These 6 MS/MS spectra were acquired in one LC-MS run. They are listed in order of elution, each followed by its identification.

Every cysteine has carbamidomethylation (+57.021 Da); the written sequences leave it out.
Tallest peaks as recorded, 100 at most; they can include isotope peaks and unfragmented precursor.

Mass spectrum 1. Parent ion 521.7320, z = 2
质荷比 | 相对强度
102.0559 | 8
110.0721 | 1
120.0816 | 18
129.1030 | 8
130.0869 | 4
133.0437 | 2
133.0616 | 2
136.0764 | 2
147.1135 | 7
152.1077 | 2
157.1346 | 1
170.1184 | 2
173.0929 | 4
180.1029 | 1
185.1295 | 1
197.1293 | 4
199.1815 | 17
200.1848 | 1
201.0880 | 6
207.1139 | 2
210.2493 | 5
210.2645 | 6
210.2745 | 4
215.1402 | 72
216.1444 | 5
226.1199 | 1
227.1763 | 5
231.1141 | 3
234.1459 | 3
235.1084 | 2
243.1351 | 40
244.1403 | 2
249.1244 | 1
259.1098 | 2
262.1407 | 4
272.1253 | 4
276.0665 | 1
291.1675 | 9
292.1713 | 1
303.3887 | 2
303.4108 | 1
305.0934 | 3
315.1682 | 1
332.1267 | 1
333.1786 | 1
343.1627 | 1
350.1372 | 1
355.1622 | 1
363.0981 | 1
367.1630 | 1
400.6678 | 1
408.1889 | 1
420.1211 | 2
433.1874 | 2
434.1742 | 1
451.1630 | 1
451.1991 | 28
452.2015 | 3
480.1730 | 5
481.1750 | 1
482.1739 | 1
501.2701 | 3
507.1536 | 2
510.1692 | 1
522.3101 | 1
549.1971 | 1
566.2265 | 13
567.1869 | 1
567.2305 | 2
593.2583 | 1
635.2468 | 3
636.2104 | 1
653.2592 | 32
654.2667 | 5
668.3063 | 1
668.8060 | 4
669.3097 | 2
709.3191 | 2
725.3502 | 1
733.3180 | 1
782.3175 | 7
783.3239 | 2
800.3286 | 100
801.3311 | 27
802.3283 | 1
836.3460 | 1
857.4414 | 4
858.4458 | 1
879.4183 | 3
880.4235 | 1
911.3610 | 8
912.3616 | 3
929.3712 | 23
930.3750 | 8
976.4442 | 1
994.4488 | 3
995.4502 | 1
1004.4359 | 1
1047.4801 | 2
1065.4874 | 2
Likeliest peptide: LEFSDCGSK, almost certain, 99%
Intensity explained: 77%
Annotation: y7 = 800.3286; a2 = 215.1402; b2 = 243.1351; y6 = 653.2592; y4 = 451.1991; y7 iso1 = 801.3311; y8 = 929.3712; imm. F = 120.0816; y5 = 566.2265; y3 = 291.1675; y8-H2O = 911.3610; y8 iso1 = 930.3750; y1-H2O = 129.1030; imm. E = 102.0559; y7-H2O = 782.3175; y1 = 147.1135; a2 iso1 = 216.1444; y6 iso1 = 654.2667; y1-NH3 = 130.0869; y2 = 234.1459; y8-H2O iso1 = 912.3616; y4 iso1 = 452.2015; int. CGS = 305.0934; y6-H2O = 635.2468; b2 iso1 = 244.1403; int. FS = 235.1084; int. FS-CO = 207.1139; int. SDCG = 420.1211; y4-H2O = 433.1874; y5 iso1 = 567.2305; imm. C(cam) = 133.0437; y7-H2O iso1 = 783.3239; int. SDC = 363.0981; y4-NH3 = 434.1742; int. FSD = 350.1372; y3 iso1 = 292.1713; int. DC = 276.0665; int. FSD-H2O = 332.1267; y7 iso2 = 802.3283; y7++ = 400.6678; int. FSDC = 510.1692; y5-NH3 = 549.1971

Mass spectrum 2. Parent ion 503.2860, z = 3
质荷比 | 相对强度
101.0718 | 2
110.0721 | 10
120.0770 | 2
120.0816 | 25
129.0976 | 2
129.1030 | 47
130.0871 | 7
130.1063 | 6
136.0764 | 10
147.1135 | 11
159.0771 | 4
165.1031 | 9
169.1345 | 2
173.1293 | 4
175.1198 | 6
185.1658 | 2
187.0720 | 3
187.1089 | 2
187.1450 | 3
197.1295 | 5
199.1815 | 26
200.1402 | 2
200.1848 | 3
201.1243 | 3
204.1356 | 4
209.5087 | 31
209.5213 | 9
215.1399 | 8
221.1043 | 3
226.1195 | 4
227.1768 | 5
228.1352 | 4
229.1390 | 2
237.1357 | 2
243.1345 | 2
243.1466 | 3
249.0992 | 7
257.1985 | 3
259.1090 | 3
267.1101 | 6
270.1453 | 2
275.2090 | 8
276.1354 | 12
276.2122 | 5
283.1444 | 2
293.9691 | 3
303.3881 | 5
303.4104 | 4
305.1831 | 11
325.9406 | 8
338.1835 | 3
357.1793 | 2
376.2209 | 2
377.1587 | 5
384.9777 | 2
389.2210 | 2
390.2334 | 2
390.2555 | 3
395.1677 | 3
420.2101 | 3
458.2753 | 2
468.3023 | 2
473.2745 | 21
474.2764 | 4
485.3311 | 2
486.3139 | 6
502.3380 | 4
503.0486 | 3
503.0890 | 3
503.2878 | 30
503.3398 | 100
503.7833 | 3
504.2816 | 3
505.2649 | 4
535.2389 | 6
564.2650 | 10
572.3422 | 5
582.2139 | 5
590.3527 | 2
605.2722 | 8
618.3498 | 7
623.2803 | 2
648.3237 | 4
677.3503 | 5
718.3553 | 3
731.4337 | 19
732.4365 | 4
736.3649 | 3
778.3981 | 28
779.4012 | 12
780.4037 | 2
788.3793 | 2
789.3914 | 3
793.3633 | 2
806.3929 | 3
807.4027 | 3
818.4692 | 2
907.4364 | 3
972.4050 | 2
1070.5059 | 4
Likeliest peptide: EHQLDLAKVPATGK via the M+1 peak, almost certain, 99%
Intensity explained: 26%
Annotation: y1-H2O = 129.1030; y5 = 473.2745; y1 = 147.1135; y3 = 305.1831; imm. H = 110.0721; b5-H2O = 605.2722; y1-NH3 = 130.0871; b2-H2O = 249.0992; y1-H2O iso1 = 130.1063; b2 = 267.1101; b3-H2O = 377.1587; y6 = 572.3422; y5 iso1 = 474.2764; y5-H2O++ = 228.1352; y2 = 204.1356; b7 = 807.4027; b6-H2O = 718.3553; b7-H2O = 789.3914; b3 = 395.1677; b6 = 736.3649; b5 = 623.2803; imm. Q = 101.0718; y2-NH3 = 187.1089; y4 = 376.2209; int. PAT = 270.1453; int. QLD = 357.1793

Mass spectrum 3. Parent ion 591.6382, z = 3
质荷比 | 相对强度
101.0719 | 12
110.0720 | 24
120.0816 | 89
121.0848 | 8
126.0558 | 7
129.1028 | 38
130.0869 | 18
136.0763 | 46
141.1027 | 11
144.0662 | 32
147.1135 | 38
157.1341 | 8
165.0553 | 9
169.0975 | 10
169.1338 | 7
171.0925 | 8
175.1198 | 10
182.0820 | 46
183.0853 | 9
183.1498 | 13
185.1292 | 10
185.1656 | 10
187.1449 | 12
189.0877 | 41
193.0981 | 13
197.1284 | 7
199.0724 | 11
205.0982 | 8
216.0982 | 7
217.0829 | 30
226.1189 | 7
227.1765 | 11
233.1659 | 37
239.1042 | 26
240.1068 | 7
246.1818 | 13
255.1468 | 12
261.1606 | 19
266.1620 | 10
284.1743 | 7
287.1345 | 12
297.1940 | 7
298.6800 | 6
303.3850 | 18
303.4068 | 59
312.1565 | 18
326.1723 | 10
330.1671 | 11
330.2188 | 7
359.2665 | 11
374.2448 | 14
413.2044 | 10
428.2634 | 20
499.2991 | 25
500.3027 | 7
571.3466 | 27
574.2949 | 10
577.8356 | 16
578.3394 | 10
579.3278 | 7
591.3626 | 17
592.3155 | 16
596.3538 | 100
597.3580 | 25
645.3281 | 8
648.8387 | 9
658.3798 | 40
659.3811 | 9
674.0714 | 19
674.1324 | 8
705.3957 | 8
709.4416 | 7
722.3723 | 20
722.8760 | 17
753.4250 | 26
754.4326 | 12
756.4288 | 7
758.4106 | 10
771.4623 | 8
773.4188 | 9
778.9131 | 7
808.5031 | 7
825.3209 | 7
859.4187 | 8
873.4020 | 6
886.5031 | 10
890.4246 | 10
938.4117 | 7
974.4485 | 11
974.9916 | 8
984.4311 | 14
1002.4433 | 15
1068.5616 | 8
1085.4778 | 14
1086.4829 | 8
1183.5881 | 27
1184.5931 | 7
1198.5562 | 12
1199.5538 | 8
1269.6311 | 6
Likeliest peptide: DTIFIDSSTISPDLVK and a sodium ion in place of a proton (+21.982 Da), position not fixed by the fragments, highly likely, 90%
Annotation: imm. F = 120.0816; a2 = 189.0877; y6 = 658.3798; y1-H2O = 129.1028; y1 = 147.1135; b2 = 217.0829; y11 = 1183.5881; y5 = 571.3466; y13++ = 722.3723; y1-NH3 = 130.0869; b3-H2O = 312.1565; y13++ iso1 = 722.8760; b9 = 1002.4433; b9-H2O = 984.4311; int. IFI = 374.2448; y2 = 246.1818; y3 = 359.2665; b2-H2O = 199.0724; a9 = 974.4485; b3 = 330.1671; int. PDL = 326.1723; int. ISPD = 413.2044; y12++ = 648.8387; y6 iso1 = 659.3811; y7 = 771.4623; imm. F iso1 = 121.0848; y14++ = 778.9131; y11 iso1 = 1184.5931

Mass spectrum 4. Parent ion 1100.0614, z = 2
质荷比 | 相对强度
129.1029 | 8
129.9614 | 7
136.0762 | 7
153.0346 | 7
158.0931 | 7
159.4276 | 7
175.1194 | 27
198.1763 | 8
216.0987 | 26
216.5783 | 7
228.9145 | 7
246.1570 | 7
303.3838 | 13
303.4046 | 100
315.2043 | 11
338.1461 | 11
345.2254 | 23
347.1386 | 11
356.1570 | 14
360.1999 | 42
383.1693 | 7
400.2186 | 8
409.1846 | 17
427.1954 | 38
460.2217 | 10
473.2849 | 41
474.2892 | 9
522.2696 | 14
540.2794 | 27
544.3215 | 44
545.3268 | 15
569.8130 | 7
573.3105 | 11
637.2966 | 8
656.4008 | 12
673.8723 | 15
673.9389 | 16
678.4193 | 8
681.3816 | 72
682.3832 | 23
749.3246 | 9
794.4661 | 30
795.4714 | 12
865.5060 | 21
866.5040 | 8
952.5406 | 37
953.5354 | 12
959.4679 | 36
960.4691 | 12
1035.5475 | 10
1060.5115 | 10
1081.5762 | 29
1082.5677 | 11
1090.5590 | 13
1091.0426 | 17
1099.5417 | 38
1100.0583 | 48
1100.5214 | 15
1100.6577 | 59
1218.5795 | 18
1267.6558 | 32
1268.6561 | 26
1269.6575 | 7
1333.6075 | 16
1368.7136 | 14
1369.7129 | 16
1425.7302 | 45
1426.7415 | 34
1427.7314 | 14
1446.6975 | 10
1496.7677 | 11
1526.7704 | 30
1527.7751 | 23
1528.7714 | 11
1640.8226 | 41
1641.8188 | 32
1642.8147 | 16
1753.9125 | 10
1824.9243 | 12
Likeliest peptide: GTGSAALNTGTWESAIHAIANR via the M+1 peak, almost certain, 99%
Intensity explained: 58%
Annotation: y6 = 681.3816; y13 = 1425.7302; y5 = 544.3215; y3 = 360.1999; y15 = 1640.8226; y4 = 473.2849; b6-H2O = 427.1954; y9 = 952.5406; y13 iso1 = 1426.7415; y11 = 1267.6558; y15 iso1 = 1641.8188; y7 = 794.4661; y14 = 1526.7704; y10 = 1081.5762; b7-H2O = 540.2794; y1 = 175.1194; y11 iso1 = 1268.6561; b3 = 216.0987; y6 iso1 = 682.3832; y14 iso1 = 1527.7751; y8 = 865.5060; prec-NH3++ = 1091.0426; y12 iso1 = 1369.7129; b14 = 1333.6075; y15 iso2 = 1642.8147; y5 iso1 = 545.3268; b5-H2O = 356.1570; y12 = 1368.7136; prec-H2O++ = 1090.5590; y7 iso1 = 795.4714; y9 iso1 = 953.5354; y14 iso2 = 1528.7714; y16 = 1753.9125; y4 iso1 = 474.2892; y8 iso1 = 866.5040; int. ALNT = 400.2186; y11 iso2 = 1269.6575; y1-NH3 = 158.0931

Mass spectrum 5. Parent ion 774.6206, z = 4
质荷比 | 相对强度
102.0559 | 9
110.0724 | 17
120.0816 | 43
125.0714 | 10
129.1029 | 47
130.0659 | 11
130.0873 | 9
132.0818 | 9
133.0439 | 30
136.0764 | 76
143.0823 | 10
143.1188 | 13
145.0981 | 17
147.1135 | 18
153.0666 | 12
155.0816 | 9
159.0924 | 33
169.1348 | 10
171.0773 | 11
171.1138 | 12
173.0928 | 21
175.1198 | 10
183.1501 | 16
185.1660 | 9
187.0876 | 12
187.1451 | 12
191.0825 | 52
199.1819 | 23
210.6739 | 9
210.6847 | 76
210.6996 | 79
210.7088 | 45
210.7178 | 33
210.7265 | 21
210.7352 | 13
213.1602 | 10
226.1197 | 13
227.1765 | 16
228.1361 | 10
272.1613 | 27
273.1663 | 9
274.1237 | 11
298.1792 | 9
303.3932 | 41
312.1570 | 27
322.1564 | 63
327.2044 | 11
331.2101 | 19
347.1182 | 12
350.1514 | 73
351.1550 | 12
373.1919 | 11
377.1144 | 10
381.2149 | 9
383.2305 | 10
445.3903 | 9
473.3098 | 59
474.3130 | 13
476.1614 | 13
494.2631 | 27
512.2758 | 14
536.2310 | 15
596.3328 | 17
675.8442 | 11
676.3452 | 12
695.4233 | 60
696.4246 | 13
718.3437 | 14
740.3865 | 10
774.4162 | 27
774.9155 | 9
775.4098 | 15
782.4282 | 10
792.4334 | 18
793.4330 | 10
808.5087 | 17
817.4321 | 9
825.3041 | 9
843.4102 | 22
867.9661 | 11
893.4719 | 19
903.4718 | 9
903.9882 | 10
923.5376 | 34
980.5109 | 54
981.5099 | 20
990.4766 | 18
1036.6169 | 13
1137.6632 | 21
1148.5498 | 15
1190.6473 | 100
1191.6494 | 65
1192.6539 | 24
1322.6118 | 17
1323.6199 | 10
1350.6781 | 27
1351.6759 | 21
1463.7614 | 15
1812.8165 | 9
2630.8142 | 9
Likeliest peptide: YWWCESSTSTATAVLCPLSTGFDPTKK via the M+2 peak, almost certain, 99%
Intensity explained: 47%
Annotation: y11 = 1190.6473; imm. Y = 136.0764; b2 = 350.1514; y11 iso1 = 1191.6494; a2 = 322.1564; y4 = 473.3098; y9 = 980.5109; y1-H2O = 129.1029; imm. F = 120.0816; imm. W = 159.0924; imm. C(cam) = 133.0439; y12 = 1350.6781; int. TAV = 272.1613; y11 iso2 = 1192.6539; y12 iso1 = 1351.6759; y9 iso1 = 981.5099; y8 = 893.4719; y7 = 792.4334; y1 = 147.1135; y13 = 1463.7614; b3 = 536.2310; int. WCE = 476.1614; y4 iso1 = 474.3130; y12++ iso1 = 676.3452; b2 iso1 = 351.1550; int. VLC = 373.1919; y12++ = 675.8442; int. PTK = 327.2044; y16++ = 867.9661; int. CES = 377.1144; y7 iso1 = 793.4330; y17++ = 903.4718; b5 = 825.3041; y15++ = 817.4321; imm. E = 102.0559; int. TAV iso1 = 273.1663; y1-NH3 = 130.0873; int. PLS = 298.1792

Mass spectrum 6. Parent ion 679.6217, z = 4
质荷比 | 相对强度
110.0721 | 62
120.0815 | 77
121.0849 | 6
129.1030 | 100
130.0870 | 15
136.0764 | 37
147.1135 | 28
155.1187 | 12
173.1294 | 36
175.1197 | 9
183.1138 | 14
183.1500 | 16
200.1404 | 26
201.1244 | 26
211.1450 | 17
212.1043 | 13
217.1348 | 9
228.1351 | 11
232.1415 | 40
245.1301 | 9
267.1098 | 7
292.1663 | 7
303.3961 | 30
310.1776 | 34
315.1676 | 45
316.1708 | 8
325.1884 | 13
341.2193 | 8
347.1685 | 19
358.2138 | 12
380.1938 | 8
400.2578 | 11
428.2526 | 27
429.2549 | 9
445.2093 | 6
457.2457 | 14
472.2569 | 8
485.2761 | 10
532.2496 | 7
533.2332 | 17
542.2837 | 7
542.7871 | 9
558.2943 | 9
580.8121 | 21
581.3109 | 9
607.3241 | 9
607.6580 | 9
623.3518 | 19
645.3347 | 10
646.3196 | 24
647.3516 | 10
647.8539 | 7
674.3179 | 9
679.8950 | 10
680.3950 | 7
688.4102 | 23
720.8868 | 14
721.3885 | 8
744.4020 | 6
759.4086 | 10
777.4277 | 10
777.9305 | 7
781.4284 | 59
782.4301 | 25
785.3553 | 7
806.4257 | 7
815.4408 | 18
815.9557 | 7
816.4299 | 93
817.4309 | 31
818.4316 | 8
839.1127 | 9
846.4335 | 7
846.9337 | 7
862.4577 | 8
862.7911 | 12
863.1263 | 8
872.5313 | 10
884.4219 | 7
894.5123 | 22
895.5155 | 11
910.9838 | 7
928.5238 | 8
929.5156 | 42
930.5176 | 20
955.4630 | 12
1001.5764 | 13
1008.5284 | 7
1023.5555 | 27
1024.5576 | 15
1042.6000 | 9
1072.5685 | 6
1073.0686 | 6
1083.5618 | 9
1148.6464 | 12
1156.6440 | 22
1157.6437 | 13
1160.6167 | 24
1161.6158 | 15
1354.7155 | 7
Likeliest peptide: KAVADGRGDNVPIFLHEIPNLFYK via the M+2 peak, almost certain, 99%
Intensity explained: 49%
Annotation: y1-H2O = 129.1030; imm. F = 120.0815; imm. H = 110.0721; y6 = 781.4284; imm. Y = 136.0764; y2 = 310.1776; y1 = 147.1135; y8 = 1023.5555; b2 = 200.1404; y6 iso1 = 782.4301; y9 = 1160.6167; y7 = 894.5123; y9++ = 580.8121; y1-NH3 = 130.0870; y9 iso1 = 1161.6158; y8 iso1 = 1024.5576; b2-NH3 = 183.1138; b14++ = 720.8868; y3 = 457.2457; int. IPN = 325.1884; y23+++ iso1 = 862.7911; int. PIF = 358.2138; y7 iso1 = 895.5155; b5 = 485.2761; b15++ = 777.4277; b13++ = 647.3516; b17+++ iso1 = 607.6580; y9++ iso1 = 581.3109; b17+++ = 607.3241; b11++ iso1 = 542.7871; b11 = 1083.5618; int. PNLF = 472.2569; b14++ iso1 = 721.3885; int. LHE = 380.1938; y23+++ iso2 = 863.1263; y23+++ = 862.4577; b13++ iso1 = 647.8539; b11++ = 542.2837; b15++ iso1 = 777.9305; y2-H2O = 292.1663; y13++ = 815.9557; y17++ = 1008.5284; b20++ = 1072.5685; imm. F iso1 = 121.0849; b20++ iso1 = 1073.0686

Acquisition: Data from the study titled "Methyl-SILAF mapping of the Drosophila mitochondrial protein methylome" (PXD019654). The sample originates from Drosophila melanogaster. The protease here was trypsin. Ion dissociation was performed by HCD.